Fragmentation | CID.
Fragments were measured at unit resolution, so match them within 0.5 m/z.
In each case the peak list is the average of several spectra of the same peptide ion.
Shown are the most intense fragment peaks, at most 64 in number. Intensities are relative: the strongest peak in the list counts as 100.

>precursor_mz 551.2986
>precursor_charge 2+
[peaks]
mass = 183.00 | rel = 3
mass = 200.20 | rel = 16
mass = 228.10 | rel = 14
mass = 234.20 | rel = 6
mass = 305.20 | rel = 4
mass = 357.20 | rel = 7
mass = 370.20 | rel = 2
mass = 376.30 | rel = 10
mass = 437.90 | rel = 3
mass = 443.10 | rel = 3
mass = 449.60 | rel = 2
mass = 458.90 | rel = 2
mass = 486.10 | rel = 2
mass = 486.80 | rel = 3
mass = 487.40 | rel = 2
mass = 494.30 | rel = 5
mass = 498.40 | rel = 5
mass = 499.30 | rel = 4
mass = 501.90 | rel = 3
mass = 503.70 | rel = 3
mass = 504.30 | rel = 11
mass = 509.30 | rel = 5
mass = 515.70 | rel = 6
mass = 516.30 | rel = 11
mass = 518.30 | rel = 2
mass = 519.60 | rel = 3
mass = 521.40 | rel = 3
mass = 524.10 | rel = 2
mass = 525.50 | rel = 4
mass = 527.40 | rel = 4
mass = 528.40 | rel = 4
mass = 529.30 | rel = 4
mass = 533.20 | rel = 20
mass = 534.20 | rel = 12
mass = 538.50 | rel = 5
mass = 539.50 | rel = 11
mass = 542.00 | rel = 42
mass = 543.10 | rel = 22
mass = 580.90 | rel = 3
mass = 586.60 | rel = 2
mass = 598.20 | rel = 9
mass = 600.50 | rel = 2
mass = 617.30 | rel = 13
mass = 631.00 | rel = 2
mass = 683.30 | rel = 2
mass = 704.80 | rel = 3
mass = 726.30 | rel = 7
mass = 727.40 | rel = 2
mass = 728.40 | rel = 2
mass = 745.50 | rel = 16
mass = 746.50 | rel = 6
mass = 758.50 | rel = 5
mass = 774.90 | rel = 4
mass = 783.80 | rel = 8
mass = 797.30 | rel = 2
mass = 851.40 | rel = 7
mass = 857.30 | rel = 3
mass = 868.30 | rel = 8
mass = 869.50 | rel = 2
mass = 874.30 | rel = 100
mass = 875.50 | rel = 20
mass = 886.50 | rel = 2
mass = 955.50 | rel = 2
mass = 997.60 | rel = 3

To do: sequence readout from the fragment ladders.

Neutral mass 1100.583 Da (precursor m/z 551.2986, 2+).

With water plus a proton (19.018) as the starting point, the y ladder from the C-terminus reads:
y2 234.20: +215.18 = possibly K/Q + S, or N + T (order not shown)
y3 305.20: +71.00 = A
y4 376.30: +71.10 = A
y5 504.30: +128.00 = K/Q
y6 617.30: +113.00 = L/I
y7 745.50: +128.20 = K/Q
y8 874.30: +128.80 = E
Final y -> MH+: 227.29 = possibly A + R, or K/Q + V, or L/I + N (order not shown)

b series, N-terminal end first, starting from the mass of a proton (1.007):
b2 228.10: +227.09 = possibly A + R, or K/Q + V, or L/I + N (order not shown)
b3 357.20: +129.10 = E
b5 598.20: +241.00 = possibly K/Q + L/I (order not shown)
b6 726.30: +128.10 = K/Q
b7 797.30: +71.00 = A
b8 868.30: +71.00 = A
b9 955.50: +87.20 = S
Mass difference, last b ion to MH+ minus H2O: 128.08 = K/Q

That gives {227.09}E(K/Q)L(K/Q)AAS(K/Q); these steps do not settle the rest. Any L could be I.

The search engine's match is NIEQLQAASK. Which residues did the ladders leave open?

227.09 Da is NI, whose residues add up to 227.127.
Calculated mass 1100.583 Da; observed 1100.583 Da.

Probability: 0.99
Peak annotations: 874.30 -> y8; 542.00 -> precursor-18(2+); 745.50 -> y7; 200.20 -> a2; 228.10 -> b2; 617.30 -> y6; 504.30 -> y5; 376.30 -> y4; 598.20 -> b5; 868.30 -> b8; 851.40 -> b8-17; 726.30 -> b6; 357.20 -> b3; 234.20 -> y2; 746.50 -> y7+i; 305.20 -> y3; 955.50 -> b9; 797.30 -> b7